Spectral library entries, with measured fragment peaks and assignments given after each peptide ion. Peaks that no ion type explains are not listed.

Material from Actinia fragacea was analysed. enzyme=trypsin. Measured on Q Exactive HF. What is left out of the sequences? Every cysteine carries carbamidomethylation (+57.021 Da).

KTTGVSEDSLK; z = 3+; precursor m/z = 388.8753
```
- pk 102.055 290 <immonium E>
- pk 129.102 868 <y1-H2O+>
- pk 130.086 492 <y1-NH3+>
- pk 147.112 803 <y1+>
- pk 169.097 140 <VS-H2O internal>
- pk 187.107 255 <VS internal>
- pk 189.086 486 <SE-CO internal>
- pk 199.071 166 <SE-H2O internal>
- pk 217.081 344 <SE internal>
- pk 230.149 209 <b2+>
- pk 245.076 149 <ED internal>
- pk 260.196 298 <y2+>
- pk 332.108 183 <SED internal>
- pk 347.228 443 <y3+>
- pk 370.207 369 <b4-H2O+>
- pk 419.139 171 <SEDS internal>
- pk 462.254 966 <y4+>
- pk 487.286 406 <b5+>
- pk 573.286 250 <y5-H2O+>
- pk 591.296 483 <y5+>
- pk 660.318 147 <y6-H2O+>
- pk 678.328 1000 <y6+>
```
Match probability: 99%

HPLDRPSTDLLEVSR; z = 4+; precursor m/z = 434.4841
```
- pk 102.055 240 <immonium E>
- pk 110.071 701 <immonium H>
- pk 158.092 99 <y1-NH3+>
- pk 175.118 350 <y1+>
- pk 235.118 214 <b2+>
- pk 245.123 125 <y2-NH3+>
- pk 262.150 359 <y2+>
- pk 361.218 573 <y3+>
- pk 472.250 250 <y4-H2O+>
- pk 490.259 1000 <y4+>
- pk 501.241 653 <b9-H2O++>
- pk 510.247 985 <b9++>
- pk 557.783 199 <b10-H2O++>
- pk 566.788 363 <b10++>
- pk 601.315 89 <b5-H2O+>
- pk 603.342 81 <y5+>
- pk 1019.484 85 <b9+>
```
Match probability: 99%

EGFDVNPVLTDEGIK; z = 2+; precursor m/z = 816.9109
```
- pk 120.081 463 <immonium F>
- pk 129.102 86 <y1-H2O+>
- pk 147.113 127 <y1+>
- pk 187.071 122 <b2+>
- pk 311.172 91 <VNP internal>
- pk 316.128 194 <b3-H2O+>
- pk 431.155 493 <b4-H2O+>
- pk 446.260 194 <y4+>
- pk 449.166 170 <b4+>
- pk 520.238 101 <a5+>
- pk 548.235 117 <b5+>
- pk 662.335 263 <y6+>
- pk 775.417 230 <y7+>
- pk 971.539 1000 <y9+>
- pk 1085.580 515 <y10+>
- pk 1184.643 91 <y11+>
```
Match probability: 99%